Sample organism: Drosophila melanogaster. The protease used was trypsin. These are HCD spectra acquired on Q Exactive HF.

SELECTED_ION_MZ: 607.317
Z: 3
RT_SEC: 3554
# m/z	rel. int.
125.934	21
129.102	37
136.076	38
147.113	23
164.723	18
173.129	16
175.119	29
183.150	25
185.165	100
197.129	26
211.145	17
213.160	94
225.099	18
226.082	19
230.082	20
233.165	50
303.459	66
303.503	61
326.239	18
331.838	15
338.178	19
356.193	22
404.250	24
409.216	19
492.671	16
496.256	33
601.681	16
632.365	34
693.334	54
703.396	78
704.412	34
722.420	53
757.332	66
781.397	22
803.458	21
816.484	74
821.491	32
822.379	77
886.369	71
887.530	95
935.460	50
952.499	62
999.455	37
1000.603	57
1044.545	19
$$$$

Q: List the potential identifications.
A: QNIPIVGVIENM[Oxidation]SSFR
Confidence: 99%
Could also be: n/a

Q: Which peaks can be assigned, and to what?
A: y1 175.119; b2-H2O 225.099; b2-NH3 226.082; b3-H2O 338.178; b3 356.193; y3 409.216; y4 496.256; y6-CH4SO 693.334; b7-H2O 704.412; b7 722.420; y6 757.332; b8 821.491; y7-CH4SO 822.379; y7 886.369; y8-CH4SO 935.460; y8 999.455

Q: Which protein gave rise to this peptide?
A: Cytosolic Fe-S cluster assembly factor Nubp1 homolog (Nubp1, Q9VJI9), residues 224 to 239.

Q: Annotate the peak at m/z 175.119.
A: The ion y1 gives the peak at m/z 175.119; it corresponds to the last residue (R), charge 1+.